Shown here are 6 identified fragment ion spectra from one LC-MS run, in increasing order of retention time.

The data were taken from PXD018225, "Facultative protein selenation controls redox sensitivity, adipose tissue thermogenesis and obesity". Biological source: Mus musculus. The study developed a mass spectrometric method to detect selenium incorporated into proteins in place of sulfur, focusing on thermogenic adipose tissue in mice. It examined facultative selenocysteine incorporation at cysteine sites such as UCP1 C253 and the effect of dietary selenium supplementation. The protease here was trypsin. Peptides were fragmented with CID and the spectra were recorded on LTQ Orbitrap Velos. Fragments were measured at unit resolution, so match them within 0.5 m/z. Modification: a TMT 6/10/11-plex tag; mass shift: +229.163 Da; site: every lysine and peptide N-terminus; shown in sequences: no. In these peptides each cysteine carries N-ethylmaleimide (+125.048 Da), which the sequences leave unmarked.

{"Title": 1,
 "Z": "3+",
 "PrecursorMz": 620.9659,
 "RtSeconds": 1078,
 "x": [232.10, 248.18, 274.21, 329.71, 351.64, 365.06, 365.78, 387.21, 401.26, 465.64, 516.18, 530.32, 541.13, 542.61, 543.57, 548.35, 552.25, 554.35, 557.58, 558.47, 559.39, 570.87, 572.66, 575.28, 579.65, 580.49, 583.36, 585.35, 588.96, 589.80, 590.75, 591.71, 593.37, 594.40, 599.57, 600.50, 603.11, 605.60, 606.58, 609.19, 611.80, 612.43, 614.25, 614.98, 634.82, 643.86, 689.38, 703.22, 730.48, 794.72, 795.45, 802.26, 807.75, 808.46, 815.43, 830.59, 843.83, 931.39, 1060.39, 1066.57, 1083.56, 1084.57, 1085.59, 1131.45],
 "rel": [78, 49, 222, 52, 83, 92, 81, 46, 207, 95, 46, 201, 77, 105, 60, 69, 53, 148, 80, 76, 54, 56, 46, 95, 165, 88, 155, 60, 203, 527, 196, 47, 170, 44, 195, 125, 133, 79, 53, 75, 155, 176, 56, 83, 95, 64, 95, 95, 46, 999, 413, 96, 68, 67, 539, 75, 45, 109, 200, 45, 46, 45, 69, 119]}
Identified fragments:
m/z 232.10: y2+
m/z 365.78: b4++
m/z 401.26: b5++
m/z 465.64: b6++
m/z 530.32: b7++
m/z 570.87: b8-H2O++
m/z 575.28: y4+ or b3-H2O+
m/z 579.65: b8++
m/z 593.37: b3+
m/z 594.40: b3+ 13C
m/z 614.98: p-H2O+++
m/z 634.82: y10++ or b9-H2O++
m/z 643.86: b9++
m/z 703.22: y5+
m/z 730.48: b4+
m/z 802.26: y6+
m/z 815.43: b11++
m/z 843.83: b12++
m/z 931.39: y7+
m/z 1060.39: y8+
m/z 1131.45: y9+
Top hit: TVYHAEEVQCDGR, probability 99%
Neutral mass: 1859.876 Da

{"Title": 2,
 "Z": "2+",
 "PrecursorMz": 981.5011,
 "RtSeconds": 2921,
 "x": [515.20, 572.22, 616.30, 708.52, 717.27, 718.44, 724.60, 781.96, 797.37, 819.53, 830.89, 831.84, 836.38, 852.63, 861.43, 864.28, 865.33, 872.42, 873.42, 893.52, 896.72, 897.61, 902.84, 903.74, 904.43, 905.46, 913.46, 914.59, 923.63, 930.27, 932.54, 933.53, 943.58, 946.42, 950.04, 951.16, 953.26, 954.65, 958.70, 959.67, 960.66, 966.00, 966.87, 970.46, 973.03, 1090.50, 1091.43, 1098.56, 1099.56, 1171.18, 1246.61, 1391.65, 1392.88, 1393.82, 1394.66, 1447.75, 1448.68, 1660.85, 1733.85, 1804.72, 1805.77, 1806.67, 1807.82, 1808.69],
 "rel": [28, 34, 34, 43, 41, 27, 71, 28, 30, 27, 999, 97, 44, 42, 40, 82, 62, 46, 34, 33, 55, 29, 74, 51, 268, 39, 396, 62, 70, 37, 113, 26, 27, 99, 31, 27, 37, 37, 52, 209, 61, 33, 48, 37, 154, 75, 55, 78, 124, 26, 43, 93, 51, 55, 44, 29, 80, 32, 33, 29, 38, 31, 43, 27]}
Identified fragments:
m/z 515.20: y4+
m/z 616.30: b3+
m/z 717.27: b4+
m/z 830.89: b10++
m/z 836.38: a5+
m/z 864.28: b5+
m/z 872.42: y5+
m/z 904.43: b11++
m/z 943.58: b6-H2O+
m/z 1090.50: b7+
m/z 1091.43: b7+ 13C
m/z 1098.56: y7+
m/z 1447.75: b8+
Top hit: TGCTFPEKPDFH, probability 98%
Neutral mass: 1960.988 Da

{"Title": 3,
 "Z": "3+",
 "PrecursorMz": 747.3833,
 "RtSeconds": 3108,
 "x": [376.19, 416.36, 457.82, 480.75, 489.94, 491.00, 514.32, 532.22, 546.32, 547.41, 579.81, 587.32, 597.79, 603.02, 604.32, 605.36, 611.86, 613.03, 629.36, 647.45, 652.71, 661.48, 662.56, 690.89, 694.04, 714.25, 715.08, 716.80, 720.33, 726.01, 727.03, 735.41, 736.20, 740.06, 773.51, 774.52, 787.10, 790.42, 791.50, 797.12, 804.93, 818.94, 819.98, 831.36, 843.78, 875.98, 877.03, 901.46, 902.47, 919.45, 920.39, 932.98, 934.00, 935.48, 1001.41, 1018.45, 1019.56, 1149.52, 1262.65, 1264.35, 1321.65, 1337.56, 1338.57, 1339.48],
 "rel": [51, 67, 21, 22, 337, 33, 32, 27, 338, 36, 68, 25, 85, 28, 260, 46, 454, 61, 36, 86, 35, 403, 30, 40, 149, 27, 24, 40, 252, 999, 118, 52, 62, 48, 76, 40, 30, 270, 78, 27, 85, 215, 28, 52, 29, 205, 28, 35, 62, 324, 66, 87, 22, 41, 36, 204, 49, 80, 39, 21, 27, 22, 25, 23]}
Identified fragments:
m/z 376.19: y1+
m/z 489.94: b6++
m/z 546.32: b7++
m/z 587.32: y3-NH3+
m/z 604.32: y3+
m/z 605.36: y3+ 13C
m/z 611.86: b8++
m/z 661.48: b9++
m/z 726.01: b10++
m/z 790.42: y4+
m/z 791.50: y4+ 13C
m/z 818.94: b11++
m/z 875.98: b12++
m/z 901.46: y5-H2O+
m/z 919.45: y5+
m/z 920.39: y5+ 13C
m/z 932.98: b13++
m/z 1018.45: y6+
m/z 1019.56: y6+ 13C
m/z 1149.52: y7+
m/z 1262.65: y8+
m/z 1321.65: b9+
Top hit: TFTDHM(ox)LMVEWNNK, probability 99%
Neutral mass: 2239.128 Da

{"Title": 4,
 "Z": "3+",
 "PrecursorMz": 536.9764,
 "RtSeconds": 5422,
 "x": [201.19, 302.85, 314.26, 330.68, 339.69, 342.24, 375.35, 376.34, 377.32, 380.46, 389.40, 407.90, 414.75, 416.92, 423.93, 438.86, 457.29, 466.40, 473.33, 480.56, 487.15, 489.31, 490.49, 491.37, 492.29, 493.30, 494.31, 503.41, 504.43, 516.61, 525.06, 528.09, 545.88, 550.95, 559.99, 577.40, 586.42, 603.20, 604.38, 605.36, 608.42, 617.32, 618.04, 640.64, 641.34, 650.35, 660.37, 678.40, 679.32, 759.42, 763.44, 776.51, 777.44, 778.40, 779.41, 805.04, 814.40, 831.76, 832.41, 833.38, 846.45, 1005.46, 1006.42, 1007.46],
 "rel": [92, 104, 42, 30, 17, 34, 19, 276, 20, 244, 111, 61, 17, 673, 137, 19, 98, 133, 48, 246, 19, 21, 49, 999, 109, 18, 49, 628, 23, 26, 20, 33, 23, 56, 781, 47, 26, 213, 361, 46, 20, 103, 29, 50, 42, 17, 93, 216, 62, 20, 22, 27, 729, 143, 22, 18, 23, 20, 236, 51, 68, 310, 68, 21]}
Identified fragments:
m/z 302.85: y3++
m/z 330.68: b4-H2O++
m/z 376.34: y1+
m/z 377.32: y1+ 13C
m/z 380.46: b5-H2O++
m/z 389.40: b5++
m/z 416.92: y4++
m/z 457.29: y5-H2O++
m/z 466.40: y5++
m/z 473.33: y2-H2O+
m/z 491.37: y2+
m/z 492.29: y2+ 13C
m/z 494.31: b6-H2O++
m/z 503.41: b6++
m/z 559.99: b7++
m/z 577.40: b3+
m/z 586.42: y3-H2O+
m/z 604.38: y3+
m/z 605.36: y3+ 13C
m/z 608.42: b8-H2O++
m/z 617.32: b8++
m/z 660.37: b4-H2O+
m/z 678.40: b4+
m/z 679.32: b4+ 13C
m/z 777.44: b5+
m/z 778.40: b5+ 13C
m/z 814.40: y4-H2O+
m/z 832.41: y4+
m/z 833.38: y4+ 13C
m/z 1005.46: b6+
m/z 1006.42: b6+ 13C
Top hit: SIFTVCLDK, probability 99%
Neutral mass: 1607.907 Da

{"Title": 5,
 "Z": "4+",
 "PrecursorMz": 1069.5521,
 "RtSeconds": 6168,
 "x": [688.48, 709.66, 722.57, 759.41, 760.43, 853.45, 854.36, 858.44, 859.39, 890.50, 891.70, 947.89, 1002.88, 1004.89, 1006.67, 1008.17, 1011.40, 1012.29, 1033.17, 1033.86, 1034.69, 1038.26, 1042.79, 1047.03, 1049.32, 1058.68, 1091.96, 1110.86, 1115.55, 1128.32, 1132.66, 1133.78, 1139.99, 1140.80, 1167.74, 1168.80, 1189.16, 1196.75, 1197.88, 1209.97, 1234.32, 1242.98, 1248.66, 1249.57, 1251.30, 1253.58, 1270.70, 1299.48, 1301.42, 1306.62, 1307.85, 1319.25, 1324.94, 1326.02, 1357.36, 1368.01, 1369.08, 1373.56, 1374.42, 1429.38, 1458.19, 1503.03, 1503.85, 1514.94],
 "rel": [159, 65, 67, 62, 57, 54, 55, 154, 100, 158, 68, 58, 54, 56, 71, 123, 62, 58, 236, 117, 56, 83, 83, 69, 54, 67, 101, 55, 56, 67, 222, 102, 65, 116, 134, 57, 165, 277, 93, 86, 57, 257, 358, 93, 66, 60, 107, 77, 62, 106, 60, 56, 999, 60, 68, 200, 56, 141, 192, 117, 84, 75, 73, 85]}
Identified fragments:
m/z 688.48: b4+
m/z 759.41: b5+
m/z 858.44: b6+
m/z 859.39: b6+ 13C
m/z 890.50: b15++
m/z 1006.67: y15++
m/z 1132.66: b19++
m/z 1140.80: b9+
m/z 1189.16: b20++
m/z 1196.75: y30+++
m/z 1242.98: b30+++
m/z 1248.66: y8+
m/z 1249.57: y8+ 13C
m/z 1270.70: b21++
m/z 1299.48: b22++
m/z 1306.62: y33+++ or y20++
m/z 1324.94: b32+++
m/z 1368.01: b33+++
m/z 1429.38: b24++
m/z 1458.19: b25++
Top hit: ETIDAVPNAIPGRTDIELEIYGMEGIPEKDMDER, probability 99%
Neutral mass: 4274.179 Da

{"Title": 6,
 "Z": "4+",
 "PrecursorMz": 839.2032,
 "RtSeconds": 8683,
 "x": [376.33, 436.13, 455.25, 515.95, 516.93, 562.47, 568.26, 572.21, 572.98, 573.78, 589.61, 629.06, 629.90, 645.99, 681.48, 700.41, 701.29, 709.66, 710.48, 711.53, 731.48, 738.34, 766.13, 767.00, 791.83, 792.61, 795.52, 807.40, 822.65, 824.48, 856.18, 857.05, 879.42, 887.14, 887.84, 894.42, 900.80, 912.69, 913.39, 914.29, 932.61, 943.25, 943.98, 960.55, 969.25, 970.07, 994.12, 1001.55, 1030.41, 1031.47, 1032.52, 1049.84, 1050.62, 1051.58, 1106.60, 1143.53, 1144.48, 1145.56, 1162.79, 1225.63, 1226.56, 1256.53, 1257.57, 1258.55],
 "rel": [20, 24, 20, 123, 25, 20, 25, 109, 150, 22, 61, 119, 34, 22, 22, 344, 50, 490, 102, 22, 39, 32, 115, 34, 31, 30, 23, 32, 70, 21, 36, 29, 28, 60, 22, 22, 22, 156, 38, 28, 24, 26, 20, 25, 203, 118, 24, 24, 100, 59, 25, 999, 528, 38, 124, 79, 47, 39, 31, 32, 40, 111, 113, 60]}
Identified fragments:
m/z 376.33: y1+
m/z 515.95: b7++
m/z 572.21: b8++
m/z 629.06: b9++
m/z 700.41: y17+++
m/z 709.66: y11++
m/z 731.48: b5+
m/z 766.13: y12++
m/z 822.65: y13++
m/z 887.14: y14++
m/z 912.69: b14++
m/z 969.25: b15++
m/z 1030.41: b7+
m/z 1031.47: b7+ 13C
m/z 1049.84: y17++
m/z 1106.60: y18++
m/z 1143.53: b8+
m/z 1144.48: b8+ 13C
m/z 1162.79: y19++
m/z 1256.53: b9+
Top hit: AVMEACALLPDLEILPSGDRTEIGEK, probability 90%
Neutral mass: 3352.784 Da